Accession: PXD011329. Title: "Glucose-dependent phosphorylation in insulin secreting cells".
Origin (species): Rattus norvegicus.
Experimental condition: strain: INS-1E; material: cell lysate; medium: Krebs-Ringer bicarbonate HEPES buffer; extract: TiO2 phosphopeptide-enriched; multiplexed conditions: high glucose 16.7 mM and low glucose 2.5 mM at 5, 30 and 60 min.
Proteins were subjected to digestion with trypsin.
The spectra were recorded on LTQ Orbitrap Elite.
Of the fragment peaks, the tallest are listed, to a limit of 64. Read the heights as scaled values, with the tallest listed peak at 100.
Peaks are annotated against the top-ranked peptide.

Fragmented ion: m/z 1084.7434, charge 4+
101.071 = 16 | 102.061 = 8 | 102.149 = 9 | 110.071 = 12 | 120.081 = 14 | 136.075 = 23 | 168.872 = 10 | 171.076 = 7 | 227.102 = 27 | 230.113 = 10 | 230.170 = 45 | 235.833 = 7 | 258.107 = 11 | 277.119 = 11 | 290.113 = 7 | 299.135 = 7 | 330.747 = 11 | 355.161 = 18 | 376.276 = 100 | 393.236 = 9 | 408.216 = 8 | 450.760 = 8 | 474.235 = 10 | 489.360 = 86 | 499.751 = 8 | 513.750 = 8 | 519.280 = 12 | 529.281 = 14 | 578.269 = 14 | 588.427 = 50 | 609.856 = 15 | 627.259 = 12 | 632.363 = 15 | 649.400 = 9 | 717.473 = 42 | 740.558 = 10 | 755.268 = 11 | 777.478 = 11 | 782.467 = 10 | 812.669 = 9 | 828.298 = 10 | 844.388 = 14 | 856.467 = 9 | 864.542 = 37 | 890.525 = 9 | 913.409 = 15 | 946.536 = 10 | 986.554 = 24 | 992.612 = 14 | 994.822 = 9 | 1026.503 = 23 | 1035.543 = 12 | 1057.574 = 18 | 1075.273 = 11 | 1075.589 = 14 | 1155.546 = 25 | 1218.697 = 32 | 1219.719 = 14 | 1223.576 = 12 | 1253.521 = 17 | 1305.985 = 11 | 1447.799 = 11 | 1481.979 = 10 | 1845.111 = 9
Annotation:
376.28  y1+
489.36  y2+
588.43  y3+
717.47  y4+
864.54  y5+
992.61  y6+
1218.70  y8+
609.86  y8++
393.24  b1+
844.39  b5+
1253.52  b8+
1223.58  y20-NH3++
519.28  b3-H3PO4+
632.36  b4-H3PO4+
913.41  b6-H3PO4+
1026.50  b7-H3PO4+
1155.55  b8-H3PO4+
227.10  internal-PE
230.11  internal-TQ
258.11  internal-EQ
277.12  internal-FE
355.16  internal-PEQ
101.07  immonium Q
120.08  immonium F
136.08  immonium Y
230.17  cleaved tag
Match: [TMT6plex]-YGS[Phospho]LNS[Phospho]LESTSSSGIGSYSTQM[Oxidation]SGTDNPEQFEVLK[TMT6plex] at M+1 - 0.75 / [TMT6plex]-YGS[Phospho]LNS[Phospho]LESTSSSGIGSYSTQM[Oxidation]SGTDN[Deamidated]PEQFEVLK[TMT6plex] - 0.10
Observed mass: 4334.944 Da (M+1 peak)